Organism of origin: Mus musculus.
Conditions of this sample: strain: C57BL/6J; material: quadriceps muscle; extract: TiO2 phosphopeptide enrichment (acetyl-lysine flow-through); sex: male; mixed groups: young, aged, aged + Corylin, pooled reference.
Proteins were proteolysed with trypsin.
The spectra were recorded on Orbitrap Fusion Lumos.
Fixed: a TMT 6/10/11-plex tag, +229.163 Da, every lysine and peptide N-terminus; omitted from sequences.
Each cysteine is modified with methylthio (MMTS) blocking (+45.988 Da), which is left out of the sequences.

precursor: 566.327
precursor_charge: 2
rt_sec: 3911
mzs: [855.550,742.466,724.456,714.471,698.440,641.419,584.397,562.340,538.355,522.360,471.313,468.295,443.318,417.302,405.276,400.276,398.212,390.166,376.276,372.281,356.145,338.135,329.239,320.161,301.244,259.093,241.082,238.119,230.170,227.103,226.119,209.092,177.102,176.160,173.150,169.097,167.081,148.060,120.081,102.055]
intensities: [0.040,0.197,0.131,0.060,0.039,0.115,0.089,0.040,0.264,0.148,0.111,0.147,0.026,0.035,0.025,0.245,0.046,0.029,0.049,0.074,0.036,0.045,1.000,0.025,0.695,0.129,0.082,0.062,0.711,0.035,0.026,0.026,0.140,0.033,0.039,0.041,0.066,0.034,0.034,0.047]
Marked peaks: y1 +E (148.060), b3 +AGL (471.313), b4 +L (584.397), b5 +G (641.419), b6 +T (742.466), b7 +L (855.550), y2-H2O (259.093), b6-H2O (724.456), a3 (443.318), a6 (714.471), Imm-E (102.055), tag ion (230.170)
Interpretation: AGLLGTLEE
Confidence in the match: near certain, 99%
PTMs: only the fixed ones | Monoisotopic mass: 1130.6386 Da | Backbone bonds with an ion: 6 of 8 | Observed mass: 1130.639 Da | Cleavage: one end was not made by the enzyme